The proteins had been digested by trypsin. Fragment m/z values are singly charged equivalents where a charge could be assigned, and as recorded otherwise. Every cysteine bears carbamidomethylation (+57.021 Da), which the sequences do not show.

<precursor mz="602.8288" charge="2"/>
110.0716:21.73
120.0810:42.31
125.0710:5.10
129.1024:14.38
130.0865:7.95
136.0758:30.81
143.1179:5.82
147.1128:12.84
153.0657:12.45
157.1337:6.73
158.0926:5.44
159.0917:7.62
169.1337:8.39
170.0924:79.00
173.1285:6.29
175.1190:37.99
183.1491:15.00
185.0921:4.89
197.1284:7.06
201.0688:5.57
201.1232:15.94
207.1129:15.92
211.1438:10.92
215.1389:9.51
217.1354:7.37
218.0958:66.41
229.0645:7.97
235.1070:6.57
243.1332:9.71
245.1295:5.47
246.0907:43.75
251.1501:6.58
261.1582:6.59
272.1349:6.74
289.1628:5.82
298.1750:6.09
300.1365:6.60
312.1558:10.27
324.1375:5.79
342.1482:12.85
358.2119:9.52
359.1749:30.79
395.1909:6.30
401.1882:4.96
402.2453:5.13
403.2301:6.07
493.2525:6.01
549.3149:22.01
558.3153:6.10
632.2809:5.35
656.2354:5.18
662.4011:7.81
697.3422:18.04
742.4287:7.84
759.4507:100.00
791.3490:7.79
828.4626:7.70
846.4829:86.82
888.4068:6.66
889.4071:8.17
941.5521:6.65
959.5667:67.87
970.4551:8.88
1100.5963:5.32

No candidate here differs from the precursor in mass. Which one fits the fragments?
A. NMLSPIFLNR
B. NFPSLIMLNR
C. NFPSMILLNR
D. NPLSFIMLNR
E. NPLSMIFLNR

(A)
Matches (b and y ions) = 10 for A, 6 for B, 6 for C, 3 for D and 5 for E.

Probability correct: 0.99
Peaks accounted for: 120.0810 is Imm-F, 158.0926 is y1-NH3, 173.1285 is int. LS-CO, 175.1190 is y1, 183.1491 is int. PI-CO, 185.0921 is int. SP, 201.1232 is int. LS, 211.1438 is int. PI, 217.1354 is int. ML-CO, 218.0958 is a2, 229.0645 is b2-NH3, 245.1295 is int. ML, 246.0907 is b2, 261.1582 is int. IF, 272.1349 is y2-NH3, 289.1628 is y2, 298.1750 is int. LSP, 342.1482 is b3-NH3, 358.2119 is int. PIF, 359.1749 is b3, 402.2453 is y3, 549.3149 is y4, 662.4011 is y5, 742.4287 is y6-NH3, 759.4507 is y6, 846.4829 is y7, 941.5521 is y8-H2O, 959.5667 is y8